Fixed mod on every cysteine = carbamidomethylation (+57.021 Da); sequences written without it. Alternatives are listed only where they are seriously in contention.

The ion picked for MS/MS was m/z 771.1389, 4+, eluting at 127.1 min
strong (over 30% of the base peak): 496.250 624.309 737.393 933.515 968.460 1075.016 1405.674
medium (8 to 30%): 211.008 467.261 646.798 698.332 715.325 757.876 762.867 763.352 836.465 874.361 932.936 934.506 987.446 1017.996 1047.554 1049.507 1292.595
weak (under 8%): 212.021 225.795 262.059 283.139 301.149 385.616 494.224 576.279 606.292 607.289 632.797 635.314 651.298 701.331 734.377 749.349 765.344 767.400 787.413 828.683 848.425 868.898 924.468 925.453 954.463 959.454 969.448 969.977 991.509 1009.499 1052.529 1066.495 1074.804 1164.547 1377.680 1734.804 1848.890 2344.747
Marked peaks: 496.250 y(4), 624.309 y(5) +Q, 737.393 y(6) +L, 836.465 y(7) +V, 933.515 y(8) +P, 467.261 y(8)++, 1047.554 y(9) +N, 991.509 y(18)++, 301.149 b(3) +N[Deamidated]GK, 874.361 b(8), 987.446 b(9) +L, 494.224 b(9)++, 651.298 b(12)++ +LSN, 932.936 b(17)++, 968.460 b(18)++ +A, 1017.996 b(19)++ +V, 1075.016 b(20)++ +N, 606.292 y(5)-H2O, 607.289 y(5)-NH3, 283.139 b(3)-H2O, 969.448 b(9)-H2O, 959.454 b(18)-H2O++, 1066.495 b(20)-NH3++, 1164.547 b(22)-NH3++, 635.314 int. PSHLEA
Assignment: N[Deamidated]GKPMDTELLSNPSHLEAVNPVLQGYTR (confidence 0.90)
Monoisotopic mass: 3080.5237 Da; Precursor error: +0.9 ppm; Matched intensity: 61%; Cleavages seen: 13 of 27; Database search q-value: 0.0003; Precursor neutral mass: 3080.526 Da; Order taken from the database: N1-K3, P4-E8, S11-N12, P13-E17, G25-R28

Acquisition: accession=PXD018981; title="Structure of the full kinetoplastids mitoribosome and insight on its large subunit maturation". The study covers Leishmania tarentolae and Trypanosoma cruzi cruzi. Protease for the digest: trypsin. Instrument | Q Exactive.